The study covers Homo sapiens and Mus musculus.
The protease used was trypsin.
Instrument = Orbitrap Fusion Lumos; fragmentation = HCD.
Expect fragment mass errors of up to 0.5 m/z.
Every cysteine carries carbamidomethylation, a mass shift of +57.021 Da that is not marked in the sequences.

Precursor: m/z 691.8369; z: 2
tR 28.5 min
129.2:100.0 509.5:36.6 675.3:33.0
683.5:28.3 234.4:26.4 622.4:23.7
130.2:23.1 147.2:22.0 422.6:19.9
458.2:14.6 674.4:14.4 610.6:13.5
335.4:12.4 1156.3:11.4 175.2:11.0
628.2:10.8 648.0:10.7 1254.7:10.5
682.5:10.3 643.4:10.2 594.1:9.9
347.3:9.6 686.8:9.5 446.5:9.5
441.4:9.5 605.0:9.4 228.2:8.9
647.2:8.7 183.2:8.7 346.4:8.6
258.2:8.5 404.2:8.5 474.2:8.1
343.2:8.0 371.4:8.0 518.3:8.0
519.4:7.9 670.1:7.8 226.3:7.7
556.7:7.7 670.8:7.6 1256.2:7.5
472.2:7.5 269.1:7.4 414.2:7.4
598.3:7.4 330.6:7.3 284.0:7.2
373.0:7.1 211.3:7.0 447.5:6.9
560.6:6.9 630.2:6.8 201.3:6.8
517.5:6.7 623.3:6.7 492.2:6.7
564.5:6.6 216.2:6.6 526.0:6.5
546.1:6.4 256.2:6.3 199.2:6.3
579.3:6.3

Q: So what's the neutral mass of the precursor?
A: 1381.659 Da. Working: subtract the proton mass 1.00728 from the m/z, then multiply by 2.

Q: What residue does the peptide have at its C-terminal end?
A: Lysine, written K.

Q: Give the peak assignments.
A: y1-H2O = 129.2, y1 = 147.2, b2-NH3 = 211.3, y2-H2O = 216.2, b2 = 228.2, y2 = 234.4, y3 = 335.4, b3 = 343.2, y4-H2O = 404.2, y4 = 422.6, b4-NH3 = 441.4, b4 = 458.2, y5 = 509.5, a5 = 517.5, y6 = 622.4, y6+i = 623.3, y12²⁺ = 628.2, y12 = 1254.7

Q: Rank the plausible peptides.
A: KVDDSSELSSTSK
Assignment confidence: firm
Close rivals: nothing close

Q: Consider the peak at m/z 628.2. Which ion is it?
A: m/z 628.2 is due to y12²⁺, that is, the last 12 residues (VDDSSELSSTSK), charge 2+.

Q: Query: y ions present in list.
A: y1, y2, y3, y4, y5, y6 and y12.

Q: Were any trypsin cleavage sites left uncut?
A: Yes, 1: after K1.

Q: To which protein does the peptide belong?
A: Medium-wave-sensitive opsin 1 (Opn1mw, O35599, Mus musculus), residues 335 to 347.